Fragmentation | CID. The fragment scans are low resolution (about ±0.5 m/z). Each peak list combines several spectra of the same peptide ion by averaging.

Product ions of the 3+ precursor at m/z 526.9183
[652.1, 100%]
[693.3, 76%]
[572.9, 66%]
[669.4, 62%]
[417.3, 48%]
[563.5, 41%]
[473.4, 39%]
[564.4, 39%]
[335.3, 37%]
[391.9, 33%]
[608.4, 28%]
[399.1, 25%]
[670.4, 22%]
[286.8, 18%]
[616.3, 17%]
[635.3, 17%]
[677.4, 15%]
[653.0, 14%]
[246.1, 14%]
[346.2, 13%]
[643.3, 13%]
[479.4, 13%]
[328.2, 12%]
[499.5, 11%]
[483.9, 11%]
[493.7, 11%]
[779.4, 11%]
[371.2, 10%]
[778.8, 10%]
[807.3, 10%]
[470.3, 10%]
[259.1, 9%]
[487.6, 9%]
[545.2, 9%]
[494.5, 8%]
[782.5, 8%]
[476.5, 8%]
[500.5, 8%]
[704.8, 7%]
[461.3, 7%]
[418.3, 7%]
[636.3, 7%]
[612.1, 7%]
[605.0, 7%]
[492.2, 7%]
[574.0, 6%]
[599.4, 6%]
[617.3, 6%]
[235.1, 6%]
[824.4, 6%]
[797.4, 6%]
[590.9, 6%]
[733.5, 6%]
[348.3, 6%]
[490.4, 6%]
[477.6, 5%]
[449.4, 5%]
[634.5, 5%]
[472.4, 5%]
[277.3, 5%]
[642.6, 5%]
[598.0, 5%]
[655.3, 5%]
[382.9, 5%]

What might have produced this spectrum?
EM(+15.99)SAQAYLPHM(+15.99)LR - secure

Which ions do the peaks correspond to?
259.1 b2-H2O | 286.8 y4++ | 335.3 y5++ | 346.2 b3-H2O | 391.9 y6++ | 399.1 b7++ | 417.3 y3-H2O | 473.4 y7++ | 545.2 b5-H2O | 572.9 y9++ or b10++ | 608.4 y10++ | 652.1 y11++ | 669.4 y5 | 670.4 y5 isotope | 782.5 y6 | 797.4 b7

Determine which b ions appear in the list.
b7.

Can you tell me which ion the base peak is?
The annotation at m/z 652.1 is y11++, which stands for the last 11 residues (SAQAYLPHMLR), charge 2+.

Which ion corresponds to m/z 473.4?
mz=473.4; ion=y7++; description=the last 7 residues (YLPHMLR), charge 2+

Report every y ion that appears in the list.
y4, y5, y6, y7, y10 and y11.